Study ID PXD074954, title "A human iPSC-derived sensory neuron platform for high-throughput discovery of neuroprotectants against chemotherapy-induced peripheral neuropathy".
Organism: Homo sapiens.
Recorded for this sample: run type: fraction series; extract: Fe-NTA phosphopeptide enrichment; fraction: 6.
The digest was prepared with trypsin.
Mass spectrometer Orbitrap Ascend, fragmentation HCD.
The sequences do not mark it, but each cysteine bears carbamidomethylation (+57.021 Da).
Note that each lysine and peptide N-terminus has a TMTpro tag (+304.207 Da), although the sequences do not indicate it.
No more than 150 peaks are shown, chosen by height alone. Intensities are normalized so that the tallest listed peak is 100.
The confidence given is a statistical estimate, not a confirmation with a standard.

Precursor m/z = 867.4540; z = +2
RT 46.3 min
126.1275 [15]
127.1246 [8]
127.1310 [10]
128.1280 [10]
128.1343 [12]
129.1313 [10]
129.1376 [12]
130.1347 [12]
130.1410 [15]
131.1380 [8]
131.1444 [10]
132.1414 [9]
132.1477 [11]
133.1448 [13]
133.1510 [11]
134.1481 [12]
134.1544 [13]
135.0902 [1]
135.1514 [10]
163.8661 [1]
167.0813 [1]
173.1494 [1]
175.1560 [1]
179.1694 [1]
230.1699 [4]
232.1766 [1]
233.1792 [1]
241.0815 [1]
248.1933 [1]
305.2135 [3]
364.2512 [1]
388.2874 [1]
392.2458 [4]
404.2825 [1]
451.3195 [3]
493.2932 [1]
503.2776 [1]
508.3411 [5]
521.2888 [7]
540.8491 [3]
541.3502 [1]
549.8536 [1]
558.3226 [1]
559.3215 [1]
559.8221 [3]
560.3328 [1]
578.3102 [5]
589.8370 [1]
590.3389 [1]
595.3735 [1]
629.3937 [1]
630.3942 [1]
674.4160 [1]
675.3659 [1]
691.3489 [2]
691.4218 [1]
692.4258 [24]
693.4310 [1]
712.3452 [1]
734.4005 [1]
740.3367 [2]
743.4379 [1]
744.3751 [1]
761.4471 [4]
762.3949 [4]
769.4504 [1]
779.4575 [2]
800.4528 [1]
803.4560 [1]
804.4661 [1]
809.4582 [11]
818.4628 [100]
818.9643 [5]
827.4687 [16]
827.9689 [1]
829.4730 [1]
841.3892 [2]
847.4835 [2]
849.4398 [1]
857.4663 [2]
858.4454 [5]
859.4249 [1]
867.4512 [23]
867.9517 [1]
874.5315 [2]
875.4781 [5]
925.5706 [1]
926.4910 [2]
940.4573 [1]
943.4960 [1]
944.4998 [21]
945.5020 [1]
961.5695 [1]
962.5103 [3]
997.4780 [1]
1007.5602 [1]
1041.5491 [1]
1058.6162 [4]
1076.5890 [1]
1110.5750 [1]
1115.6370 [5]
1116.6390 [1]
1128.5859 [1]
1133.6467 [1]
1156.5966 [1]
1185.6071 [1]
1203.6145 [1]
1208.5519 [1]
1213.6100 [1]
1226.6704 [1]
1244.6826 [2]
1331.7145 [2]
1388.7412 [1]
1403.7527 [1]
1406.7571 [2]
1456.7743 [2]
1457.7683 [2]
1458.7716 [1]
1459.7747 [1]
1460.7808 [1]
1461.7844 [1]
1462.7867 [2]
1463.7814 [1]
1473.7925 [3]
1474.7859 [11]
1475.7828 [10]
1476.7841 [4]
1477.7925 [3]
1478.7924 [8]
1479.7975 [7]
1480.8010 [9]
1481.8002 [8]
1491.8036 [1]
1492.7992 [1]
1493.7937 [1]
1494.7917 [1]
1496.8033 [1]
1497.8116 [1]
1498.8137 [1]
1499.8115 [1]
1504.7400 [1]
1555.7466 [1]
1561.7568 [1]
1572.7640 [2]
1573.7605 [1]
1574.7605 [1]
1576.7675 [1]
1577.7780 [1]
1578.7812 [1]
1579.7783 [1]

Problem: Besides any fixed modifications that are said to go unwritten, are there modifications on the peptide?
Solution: Yes (phosphorylation on S7).

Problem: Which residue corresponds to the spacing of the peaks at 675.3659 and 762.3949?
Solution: The separation is 87.0290, consistent with serine (S) at residue mass 87.0320.

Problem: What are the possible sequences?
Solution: SEGPSLS(ph)PSGK [0.99]

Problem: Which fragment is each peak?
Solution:
m/z 451.3195: y_1
m/z 508.3411: y_2
m/z 595.3735: y_3
m/z 692.4258: y_4
m/z 859.4249: y_5
m/z 1156.5966: y_8
m/z 1213.6100: y_9
m/z 392.2458: b_1
m/z 521.2888: b_2
m/z 578.3102: b_3
m/z 675.3659: b_4
m/z 762.3949: b_5
m/z 875.4781: b_6
m/z 674.4160: y_4-H2O
m/z 761.4471: y_5-H3PO4
m/z 874.5315: y_6-H3PO4
m/z 961.5695: y_7-H3PO4
m/z 1058.6162: y_8-H3PO4
m/z 1115.6370: y_9-H3PO4
m/z 558.3226: y_9-H3PO4++
m/z 1244.6826: y_10-H3PO4
m/z 503.2776: b_2-H2O
m/z 857.4663: b_6-H2O
m/z 944.4998: b_7-H3PO4
m/z 1041.5491: b_8-H3PO4
m/z 1128.5859: b_9-H3PO4
m/z 1208.5519: b_9-H2O
m/z 1185.6071: b_10-H3PO4
m/z 364.2512: a_1
m/z 493.2932: a_2
m/z 734.4005: a_5
m/z 847.4835: a_6
m/z 818.4628: p-H3PO4++
m/z 858.4454: p-H2O++
m/z 867.4512: p++
m/z 305.2135: cleaved tag
m/z 126.1275: tag reporter
m/z 127.1246: tag reporter
m/z 127.1310: tag reporter
m/z 128.1280: tag reporter
m/z 128.1343: tag reporter
m/z 129.1313: tag reporter
m/z 129.1376: tag reporter
m/z 130.1347: tag reporter
m/z 130.1410: tag reporter
m/z 131.1380: tag reporter
m/z 131.1444: tag reporter
m/z 132.1414: tag reporter
m/z 132.1477: tag reporter
m/z 133.1448: tag reporter
m/z 133.1510: tag reporter
m/z 134.1481: tag reporter
m/z 134.1544: tag reporter
m/z 135.1514: tag reporter
m/z 693.4310: y_4 isotope
m/z 818.9643: p-H3PO4++ isotope
m/z 867.9517: p++ isotope
m/z 945.5020: b_7-H3PO4 isotope
m/z 1116.6390: y_9-H3PO4 isotope

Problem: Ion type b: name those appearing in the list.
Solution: b1, b2, b3, b4, b5 and b6.

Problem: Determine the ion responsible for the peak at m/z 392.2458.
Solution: m/z 392.2458 is due to b_1, that is, the first residue (S), charge 1+.